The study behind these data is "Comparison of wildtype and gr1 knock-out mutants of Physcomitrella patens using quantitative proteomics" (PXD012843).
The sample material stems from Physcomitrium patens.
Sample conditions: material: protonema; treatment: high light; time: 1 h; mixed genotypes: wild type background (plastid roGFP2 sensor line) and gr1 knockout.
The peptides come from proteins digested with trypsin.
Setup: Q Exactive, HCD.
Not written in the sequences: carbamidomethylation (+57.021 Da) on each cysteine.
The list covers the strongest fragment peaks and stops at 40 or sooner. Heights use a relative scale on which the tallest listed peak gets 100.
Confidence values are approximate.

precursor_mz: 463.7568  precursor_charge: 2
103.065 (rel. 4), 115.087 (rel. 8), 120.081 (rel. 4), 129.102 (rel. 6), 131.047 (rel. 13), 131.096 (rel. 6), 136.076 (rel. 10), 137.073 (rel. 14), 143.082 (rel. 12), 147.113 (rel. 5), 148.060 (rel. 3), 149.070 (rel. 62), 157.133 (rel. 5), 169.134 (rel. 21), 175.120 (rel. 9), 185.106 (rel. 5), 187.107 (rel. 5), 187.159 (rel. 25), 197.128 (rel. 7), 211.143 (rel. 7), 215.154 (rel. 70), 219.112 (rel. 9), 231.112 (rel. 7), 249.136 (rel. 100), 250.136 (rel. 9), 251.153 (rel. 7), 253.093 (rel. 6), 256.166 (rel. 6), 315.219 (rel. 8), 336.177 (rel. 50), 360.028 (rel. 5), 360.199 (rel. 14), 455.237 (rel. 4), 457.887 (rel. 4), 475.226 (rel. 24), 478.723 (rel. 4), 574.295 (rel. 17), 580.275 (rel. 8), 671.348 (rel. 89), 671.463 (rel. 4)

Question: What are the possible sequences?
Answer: AAIPVDNAR - near certain, 99%

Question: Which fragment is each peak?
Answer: {"y1": 175.120, "y3": 360.199, "y4": 475.226, "y5": 574.295, "y6": 671.348, "y6 2+": 336.177, "b2": 143.082, "b3": 256.166, "a2": 115.087}